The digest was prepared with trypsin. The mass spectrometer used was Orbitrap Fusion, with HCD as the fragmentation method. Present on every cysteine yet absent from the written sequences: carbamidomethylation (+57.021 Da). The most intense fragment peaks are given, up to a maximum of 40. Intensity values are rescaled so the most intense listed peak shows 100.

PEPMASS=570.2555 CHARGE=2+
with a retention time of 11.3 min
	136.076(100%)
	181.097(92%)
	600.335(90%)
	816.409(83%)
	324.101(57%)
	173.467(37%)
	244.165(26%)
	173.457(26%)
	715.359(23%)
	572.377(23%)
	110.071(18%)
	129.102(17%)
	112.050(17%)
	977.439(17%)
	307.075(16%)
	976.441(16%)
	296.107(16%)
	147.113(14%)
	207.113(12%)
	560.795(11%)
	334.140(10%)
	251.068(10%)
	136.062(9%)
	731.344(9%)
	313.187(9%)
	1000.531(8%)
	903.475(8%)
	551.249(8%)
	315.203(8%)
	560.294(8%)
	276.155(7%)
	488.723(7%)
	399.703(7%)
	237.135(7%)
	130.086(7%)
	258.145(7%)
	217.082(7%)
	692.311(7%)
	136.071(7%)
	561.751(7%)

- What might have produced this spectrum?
  YCTDPSTAPK
Posterior probability: 0.99

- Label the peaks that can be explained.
    136.076 immonium Y
  600.335 y6
  816.409 y8
  324.101 b2
  244.165 y2
  715.359 y7
  129.102 y1-18
  977.439 y9 13C
  976.441 y9
  296.107 a2
  147.113 y1
  315.203 y3
  488.723 y9^2
  399.703 y8-18^2
  130.086 y1-17
  217.082 internal TD

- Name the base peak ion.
  m/z 136.076 represents immonium Y, namely the immonium ion of tyrosine.